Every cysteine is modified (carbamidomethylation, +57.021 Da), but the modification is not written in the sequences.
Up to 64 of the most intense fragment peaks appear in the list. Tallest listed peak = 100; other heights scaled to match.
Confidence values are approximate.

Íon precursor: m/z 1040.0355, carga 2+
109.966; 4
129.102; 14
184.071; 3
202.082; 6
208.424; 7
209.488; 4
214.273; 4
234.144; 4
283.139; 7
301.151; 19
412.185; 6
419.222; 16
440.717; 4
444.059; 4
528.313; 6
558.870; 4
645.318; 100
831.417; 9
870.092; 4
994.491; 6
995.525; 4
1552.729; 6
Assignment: NSVKVDELSLYSVPEGQSK [high]
Matched intensity: 79%
Cleavages seen: 7 of 18
Organism: Homo sapiens
Order not fixed by the main ion series: N1-S2, K4-V5, D6-Y11, S12-V13, P14-E15, G16-Q17, S18-K19
Ion assignments: 129.102 is y1-H2O, 184.071 is b2-H2O, 202.082 is b2, 234.144 is y2, 283.139 is b3-H2O, 301.151 is b3, 412.185 is int(PEGQ), 419.222 is y4, 528.313 is b5, 645.318 is y6, 831.417 is y8

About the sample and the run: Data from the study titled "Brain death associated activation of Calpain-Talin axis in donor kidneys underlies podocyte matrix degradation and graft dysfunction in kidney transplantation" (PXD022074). The sample derives from Homo sapiens. Sample details: run type: fraction series; material: kidney cortex biopsy, pooled; fraction: gel slice 21. The sample was digested using trypsin. Data were collected on Q Exactive HF.